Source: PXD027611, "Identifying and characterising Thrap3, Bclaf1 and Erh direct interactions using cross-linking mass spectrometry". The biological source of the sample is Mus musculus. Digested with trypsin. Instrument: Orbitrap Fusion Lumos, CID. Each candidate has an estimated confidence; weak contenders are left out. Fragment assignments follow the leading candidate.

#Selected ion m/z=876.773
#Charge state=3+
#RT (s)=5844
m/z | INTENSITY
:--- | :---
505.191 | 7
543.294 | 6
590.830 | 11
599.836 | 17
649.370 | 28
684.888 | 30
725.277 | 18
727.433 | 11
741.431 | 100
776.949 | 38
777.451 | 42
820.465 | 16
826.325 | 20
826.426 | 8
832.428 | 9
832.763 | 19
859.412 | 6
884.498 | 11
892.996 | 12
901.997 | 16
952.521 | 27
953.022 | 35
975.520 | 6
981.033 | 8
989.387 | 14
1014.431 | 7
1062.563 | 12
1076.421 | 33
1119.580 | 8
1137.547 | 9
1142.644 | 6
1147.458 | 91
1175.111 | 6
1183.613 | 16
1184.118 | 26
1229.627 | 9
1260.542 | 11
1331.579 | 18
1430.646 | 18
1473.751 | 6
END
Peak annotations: 505.191 = y4 | 543.294 = b10++ | 590.830 = b11-H2O++ | 599.836 = b11++ | 649.370 = b12++ | 684.888 = b13++ | 725.277 = y6 | 741.431 = b14++ | 776.949 = b15++ | 777.451 = b15++ M+1 | 820.465 = b16++ | 826.325 = y7 | 884.498 = b8 | 892.996 = b17-H2O++ | 901.997 = b17++ | 952.521 = b18++ | 953.022 = b18++ M+1 | 981.033 = b19++ | 989.387 = y8 | 1062.563 = b20++ | 1076.421 = y9 | 1119.580 = b21++ | 1147.458 = y10 | 1175.111 = b22-NH3++ | 1183.613 = b22++ | 1184.118 = b22++ M+1 | 1260.542 = y11 | 1331.579 = y12 | 1430.646 = y13
Match: FRELPAGINSIVAIASYTGYNQED (almost certain)
PTMs: none
Theoretical neutral mass: 2627.2867 Da
From protein: DNA-directed RNA polymerase II subunit RPB2 (Polr2b, Q8CFI7)
Neutral mass: 2627.297 Da
Order not fixed by the main ion series: F1-I8, N9-S10, E23-D24